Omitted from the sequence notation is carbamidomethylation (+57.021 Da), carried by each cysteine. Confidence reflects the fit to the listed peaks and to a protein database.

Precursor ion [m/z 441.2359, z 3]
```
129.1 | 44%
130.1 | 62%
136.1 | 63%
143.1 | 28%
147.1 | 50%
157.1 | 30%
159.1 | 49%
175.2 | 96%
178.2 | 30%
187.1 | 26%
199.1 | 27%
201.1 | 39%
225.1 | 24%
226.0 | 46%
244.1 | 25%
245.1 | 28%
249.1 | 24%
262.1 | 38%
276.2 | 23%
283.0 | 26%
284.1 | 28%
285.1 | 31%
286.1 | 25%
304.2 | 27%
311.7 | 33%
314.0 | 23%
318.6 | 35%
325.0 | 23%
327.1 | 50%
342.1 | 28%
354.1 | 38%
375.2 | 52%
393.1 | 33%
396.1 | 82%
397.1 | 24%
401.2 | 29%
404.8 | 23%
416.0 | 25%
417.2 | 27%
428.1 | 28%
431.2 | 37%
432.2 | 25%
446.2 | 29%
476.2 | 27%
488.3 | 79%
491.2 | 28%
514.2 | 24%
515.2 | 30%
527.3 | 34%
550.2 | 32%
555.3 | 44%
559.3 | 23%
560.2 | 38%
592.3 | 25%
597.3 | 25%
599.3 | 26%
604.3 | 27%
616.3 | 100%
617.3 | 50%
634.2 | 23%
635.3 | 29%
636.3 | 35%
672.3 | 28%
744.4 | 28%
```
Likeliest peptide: FVALM[+15.9949]GAGAALER
Probability correct: 0.99
Competing matches: nothing close
Modified residues: oxidation on M5; Chemical formula: C58H96N16O17S; Calculated mass: 1320.6860 Da; Error: -0.1 ppm; Share of listed intensity explained: 27%; Cleavages seen: 9 of 12; Residues whose order the peaks leave open: F1-L4
Peak assignments:
```
129.1 | 44% none
130.1 | 62% none
136.1 | 63% none
143.1 | 28% none
147.1 | 50% none
157.1 | 30% y1-18
159.1 | 49% none
175.2 | 96% y1
178.2 | 30% none
187.1 | 26% none
199.1 | 27% none
201.1 | 39% none
225.1 | 24% none
226.0 | 46% none
244.1 | 25% none
245.1 | 28% none
249.1 | 24% none
262.1 | 38% none
276.2 | 23% none
283.0 | 26% none
284.1 | 28% none
285.1 | 31% none
286.1 | 25% none
304.2 | 27% y2
311.7 | 33% none
314.0 | 23% none
318.6 | 35% b6^2
325.0 | 23% none
327.1 | 50% none
342.1 | 28% none
354.1 | 38% b7^2
375.2 | 52% none
393.1 | 33% none
396.1 | 82% none
397.1 | 24% none
401.2 | 29% none
404.8 | 23% none
416.0 | 25% none
417.2 | 27% y3
428.1 | 28% none
431.2 | 37% b4
432.2 | 25% none
446.2 | 29% y9^2
476.2 | 27% none
488.3 | 79% y4
491.2 | 28% none
514.2 | 24% none
515.2 | 30% none
527.3 | 34% none
550.2 | 32% none
555.3 | 44% none
559.3 | 23% y5
560.2 | 38% none
592.3 | 25% none
597.3 | 25% none
599.3 | 26% none
604.3 | 27% none
616.3 | 100% y6
617.3 | 50% y6 iso1
634.2 | 23% none
635.3 | 29% b6
636.3 | 35% none
672.3 | 28% none
744.4 | 28% y8
```

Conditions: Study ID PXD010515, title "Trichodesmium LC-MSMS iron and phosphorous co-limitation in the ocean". Sample origin: Trichodesmium erythraeum IMS101. Recorded for this sample: strain: IMS101. Proteins were digested with trypsin. The measurements were made on Orbitrap Fusion. Fragment masses are of low resolution, good to about 0.5 m/z.